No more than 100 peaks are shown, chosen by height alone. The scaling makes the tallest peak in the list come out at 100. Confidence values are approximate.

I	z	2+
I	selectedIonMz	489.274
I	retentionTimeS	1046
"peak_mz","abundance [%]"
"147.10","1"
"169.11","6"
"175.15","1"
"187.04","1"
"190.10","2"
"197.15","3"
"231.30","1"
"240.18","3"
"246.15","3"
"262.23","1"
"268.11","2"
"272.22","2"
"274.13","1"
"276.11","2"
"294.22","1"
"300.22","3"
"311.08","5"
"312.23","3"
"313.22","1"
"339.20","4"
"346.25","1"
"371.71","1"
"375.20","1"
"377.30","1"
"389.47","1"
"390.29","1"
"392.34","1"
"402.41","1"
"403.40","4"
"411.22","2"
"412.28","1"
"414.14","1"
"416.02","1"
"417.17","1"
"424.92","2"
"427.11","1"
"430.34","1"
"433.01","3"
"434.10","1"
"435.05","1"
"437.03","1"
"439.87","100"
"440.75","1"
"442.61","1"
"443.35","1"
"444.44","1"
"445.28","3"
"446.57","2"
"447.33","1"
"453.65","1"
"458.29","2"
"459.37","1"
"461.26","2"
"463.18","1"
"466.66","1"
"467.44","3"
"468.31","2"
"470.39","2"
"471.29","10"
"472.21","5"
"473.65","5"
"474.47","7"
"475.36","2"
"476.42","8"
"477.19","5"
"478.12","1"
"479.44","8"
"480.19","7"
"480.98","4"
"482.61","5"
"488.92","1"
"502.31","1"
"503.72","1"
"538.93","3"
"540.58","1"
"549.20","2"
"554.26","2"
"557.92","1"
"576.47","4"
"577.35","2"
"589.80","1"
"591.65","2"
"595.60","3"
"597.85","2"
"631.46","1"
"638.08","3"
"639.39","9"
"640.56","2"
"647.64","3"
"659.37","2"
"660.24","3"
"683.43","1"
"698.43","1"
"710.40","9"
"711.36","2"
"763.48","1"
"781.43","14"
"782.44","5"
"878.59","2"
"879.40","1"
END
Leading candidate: VPAAYSLTR 99%
PTMs: none | Chemical formula: C44H72N12O13 | Share of listed intensity explained: 50% | Bond coverage: 6 of 8 | Source protein: SET domain-containing protein (Tb04.2L9.370, Q581V5) | Organism: Trypanosoma brucei
Labelled peaks: 169.11 [a2]; 197.15 [b2]; 240.18 [a3]; 268.11 [b3]; 276.11 [y2]; 339.20 [b4]; 439.87 [y8^2+]; 476.42 [y4]; 639.39 [y5]; 640.56 [y5 isotope]; 710.40 [y6]; 711.36 [y6 isotope]; 781.43 [y7]; 782.44 [y7 isotope]; 878.59 [y8]; 879.40 [y8 isotope]

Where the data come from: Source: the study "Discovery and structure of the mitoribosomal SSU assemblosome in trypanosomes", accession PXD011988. The material is from Trypanosoma brucei brucei TREU927. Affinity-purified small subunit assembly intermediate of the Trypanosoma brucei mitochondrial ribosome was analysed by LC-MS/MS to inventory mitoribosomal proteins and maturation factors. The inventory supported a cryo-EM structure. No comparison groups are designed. Recorded for this sample: strain: TREU927; material: affinity-purified mitoribosomal small subunit assembly intermediate. For digestion, trypsin was used. Measurements were performed with LTQ Orbitrap Elite as the instrument. Fragment masses are of low resolution, good to about 0.5 m/z.